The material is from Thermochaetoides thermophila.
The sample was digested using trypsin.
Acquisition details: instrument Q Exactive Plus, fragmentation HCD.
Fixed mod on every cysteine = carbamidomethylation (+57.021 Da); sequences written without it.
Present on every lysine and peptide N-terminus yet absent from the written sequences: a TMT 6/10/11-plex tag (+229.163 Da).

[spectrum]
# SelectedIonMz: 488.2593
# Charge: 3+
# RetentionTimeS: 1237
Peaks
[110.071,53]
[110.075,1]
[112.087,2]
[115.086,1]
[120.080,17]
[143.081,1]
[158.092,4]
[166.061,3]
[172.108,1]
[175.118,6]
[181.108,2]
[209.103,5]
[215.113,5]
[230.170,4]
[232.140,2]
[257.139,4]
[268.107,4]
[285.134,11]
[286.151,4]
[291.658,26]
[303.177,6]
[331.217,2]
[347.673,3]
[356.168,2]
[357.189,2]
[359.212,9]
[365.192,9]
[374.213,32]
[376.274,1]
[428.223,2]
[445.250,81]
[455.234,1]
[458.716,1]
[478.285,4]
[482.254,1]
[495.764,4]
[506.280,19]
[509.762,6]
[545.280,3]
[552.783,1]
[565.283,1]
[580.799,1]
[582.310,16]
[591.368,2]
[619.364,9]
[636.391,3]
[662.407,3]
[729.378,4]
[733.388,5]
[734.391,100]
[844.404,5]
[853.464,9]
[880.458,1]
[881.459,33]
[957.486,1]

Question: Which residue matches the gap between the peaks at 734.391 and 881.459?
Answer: The spacing of 147.068 matches phenylalanine (F), whose residue mass is 147.068.

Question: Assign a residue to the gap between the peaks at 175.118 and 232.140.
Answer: The two peaks differ by 57.022; this matches glycine (G), residue mass 57.021.

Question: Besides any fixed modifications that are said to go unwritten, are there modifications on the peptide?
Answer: The answer is no.

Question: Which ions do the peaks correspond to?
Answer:
175.118 → y1
232.140 → y2
303.177 → y3
374.213 → y4
445.250 → y5
582.310 → y6
291.658 → y6++
729.378 → y7
365.192 → y7++
844.404 → y8
957.486 → y9
552.783 → y10++
359.212 → b1
506.280 → b2
619.364 → b3
734.391 → b4
881.459 → b5
509.762 → b6++
545.280 → b7++
580.799 → b8++
158.092 → y1-NH3
215.113 → y2-NH3
286.151 → y3-NH3
357.189 → y4-NH3
428.223 → y5-NH3
565.283 → y6-NH3
331.217 → a1
478.285 → a2
591.368 → a3
853.464 → a5
482.254 → precursor-H2O+++
115.086 → internal AA-CO
143.081 → internal AA
181.108 → internal HA-CO
209.103 → internal HA
257.139 → internal FH-CO
285.134 → internal FH
356.168 → internal FHA
110.071 → H immonium
112.087 → R-NH3 immonium
120.080 → F immonium
230.170 → intact tag

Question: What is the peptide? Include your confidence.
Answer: EFIDFHAAAGR 0.99

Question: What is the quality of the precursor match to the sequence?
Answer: theoretical_mz=488.2595; error=-0.5 ppm.

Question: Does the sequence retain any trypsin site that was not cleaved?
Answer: It has none.